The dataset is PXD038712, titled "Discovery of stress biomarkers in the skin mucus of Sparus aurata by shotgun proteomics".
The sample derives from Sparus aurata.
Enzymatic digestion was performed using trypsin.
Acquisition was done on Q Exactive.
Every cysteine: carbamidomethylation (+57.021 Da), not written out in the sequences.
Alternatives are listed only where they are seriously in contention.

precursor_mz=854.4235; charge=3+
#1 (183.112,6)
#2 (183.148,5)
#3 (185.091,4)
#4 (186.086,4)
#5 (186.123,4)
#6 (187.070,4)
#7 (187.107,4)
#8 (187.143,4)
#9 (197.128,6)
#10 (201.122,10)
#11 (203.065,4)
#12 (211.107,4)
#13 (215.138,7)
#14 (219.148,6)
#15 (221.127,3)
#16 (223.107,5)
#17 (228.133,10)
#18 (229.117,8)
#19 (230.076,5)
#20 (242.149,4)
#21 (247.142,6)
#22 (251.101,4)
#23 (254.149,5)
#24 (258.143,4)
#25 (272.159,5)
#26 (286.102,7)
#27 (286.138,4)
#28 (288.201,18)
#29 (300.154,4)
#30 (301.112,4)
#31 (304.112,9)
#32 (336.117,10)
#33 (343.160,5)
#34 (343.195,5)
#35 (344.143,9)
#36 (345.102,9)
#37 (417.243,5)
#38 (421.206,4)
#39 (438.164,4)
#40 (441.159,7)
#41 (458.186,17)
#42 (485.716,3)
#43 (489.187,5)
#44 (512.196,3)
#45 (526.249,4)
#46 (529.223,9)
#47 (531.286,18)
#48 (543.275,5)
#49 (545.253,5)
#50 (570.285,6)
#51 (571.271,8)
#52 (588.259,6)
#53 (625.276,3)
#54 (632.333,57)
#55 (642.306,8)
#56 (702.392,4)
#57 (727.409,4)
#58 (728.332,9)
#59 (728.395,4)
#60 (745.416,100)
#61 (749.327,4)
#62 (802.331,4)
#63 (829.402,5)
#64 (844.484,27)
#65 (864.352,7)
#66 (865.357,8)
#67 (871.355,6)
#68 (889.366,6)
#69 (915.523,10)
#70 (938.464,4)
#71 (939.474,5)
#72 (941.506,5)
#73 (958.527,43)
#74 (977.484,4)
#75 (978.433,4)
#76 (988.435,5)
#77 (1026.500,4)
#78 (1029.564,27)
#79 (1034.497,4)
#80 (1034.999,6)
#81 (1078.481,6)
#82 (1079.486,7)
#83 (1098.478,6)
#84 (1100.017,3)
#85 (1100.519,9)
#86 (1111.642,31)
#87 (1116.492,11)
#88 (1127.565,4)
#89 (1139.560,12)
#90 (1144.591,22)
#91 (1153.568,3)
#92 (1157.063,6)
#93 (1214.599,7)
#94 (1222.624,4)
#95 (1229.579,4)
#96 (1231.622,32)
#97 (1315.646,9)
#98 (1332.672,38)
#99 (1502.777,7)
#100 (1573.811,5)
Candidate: LNDDLACSVAGITSDANVLTNELR (confident, 99%)
Precursor mass error: +1.9 ppm
Matched intensity: 71%
Bond coverage: 21 of 23
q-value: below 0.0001
From protein: Proteasome subunit alpha type (PSMA4, A0A671TY90)
Protein positions: 68-91
Taxon: Sparus aurata
Residues the ladder does not order: L1-N2, L23-R24
Fragment assignments: 186.086 internal-AN | 187.070 internal-DA | 187.107 internal-SV | 187.143 internal-IT-CO | 197.128 internal-IT-H2O | 201.122 internal-DL-CO | 203.065 internal-SD | 211.107 b2-NH3 | 215.138 internal-IT | 228.133 b2 | 229.117 internal-DL | 230.076 internal-ND | 242.149 internal-AGI | 254.149 internal-GIT-H2O | 258.143 internal-SVA | 272.159 internal-GIT | 286.102 internal-TSD-H2O | 288.201 y2 | 300.154 internal-DLA | 301.112 internal-DAN | 304.112 internal-TSD | 343.160 b3 | 343.195 internal-AGIT | 344.143 internal-DDL | 345.102 internal-NDD | 417.243 y3 | 441.159 b4-NH3 | 458.186 b4 | 531.286 y4 | 543.275 a5 | 571.271 b5 | 625.276 b6-NH3 | 632.333 y5 | 642.306 b6 | 727.409 y6-H2O | 728.395 y6-NH3 | 745.416 y6 | 802.331 b7 | 844.484 y7 | 871.355 b8-H2O | 889.366 b8 | 941.506 y8-NH3 | 958.527 y8 | 988.435 b9 | 1029.564 y9 | 1098.478 b11-H2O | 1116.492 b11 | 1127.565 y10-NH3 | 1144.591 y10 | 1214.599 y11-NH3 | 1229.579 b12 | 1231.622 y11 | 1315.646 y12-NH3 | 1332.672 y12 | 1502.777 y14 | 1573.811 y15